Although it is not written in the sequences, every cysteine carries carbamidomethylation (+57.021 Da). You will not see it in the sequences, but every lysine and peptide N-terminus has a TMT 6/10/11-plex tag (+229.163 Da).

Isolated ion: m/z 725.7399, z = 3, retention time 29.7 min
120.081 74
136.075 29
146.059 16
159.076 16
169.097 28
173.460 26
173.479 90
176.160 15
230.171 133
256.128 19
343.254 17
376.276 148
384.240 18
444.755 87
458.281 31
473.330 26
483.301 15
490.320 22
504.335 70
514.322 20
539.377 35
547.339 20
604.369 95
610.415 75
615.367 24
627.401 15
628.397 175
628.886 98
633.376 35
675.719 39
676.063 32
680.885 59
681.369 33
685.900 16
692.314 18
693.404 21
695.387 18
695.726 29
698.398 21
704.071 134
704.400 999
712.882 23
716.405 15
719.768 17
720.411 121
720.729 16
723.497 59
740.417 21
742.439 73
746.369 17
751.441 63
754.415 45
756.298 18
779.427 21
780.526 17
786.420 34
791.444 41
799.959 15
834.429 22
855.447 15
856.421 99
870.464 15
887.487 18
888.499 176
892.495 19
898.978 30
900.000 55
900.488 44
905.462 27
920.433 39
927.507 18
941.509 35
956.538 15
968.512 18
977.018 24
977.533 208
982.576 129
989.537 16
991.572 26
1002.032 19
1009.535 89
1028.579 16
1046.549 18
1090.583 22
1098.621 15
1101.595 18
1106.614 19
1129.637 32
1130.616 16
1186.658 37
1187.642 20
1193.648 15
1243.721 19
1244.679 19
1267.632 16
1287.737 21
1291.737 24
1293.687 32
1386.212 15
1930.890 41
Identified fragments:
| m/z | ion |
|---|---|
| 376.276 | y1 |
| 504.335 | y2 |
| 633.376 | y3 |
| 720.411 | y4 |
| 791.444 | y5 |
| 888.499 | y6 |
| 444.755 | y6++ |
| 989.537 | y7 |
| 1046.549 | y8 |
| 1193.648 | y9 |
| 539.377 | b3 |
| 610.415 | b4 |
| 723.497 | b5 |
| 780.526 | b6 |
| 982.576 | b8 |
| 1129.637 | b9 |
| 1186.658 | b10 |
| 1287.737 | b11 |
| 615.367 | y3-H2O |
| 256.128 | GTP internal |
| 120.081 | imm F |
| 230.171 | intact tag |
Leading candidate: PVLALGSDFGTPASEQK, likely; else PVIALGSDFGTPASEQK, long shot
The sequence fits with Ile and with Leu.
Neutral mass: 2174.198 Da

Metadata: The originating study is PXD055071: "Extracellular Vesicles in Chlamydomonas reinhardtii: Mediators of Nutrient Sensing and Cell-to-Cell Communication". Biological source: Chlamydomonas reinhardtii. Experimental condition: material: extracellular vesicles from culture medium. The protein sample was treated with trypsin for digestion. Fragmentation by HCD; spectra measured on Orbitrap Fusion.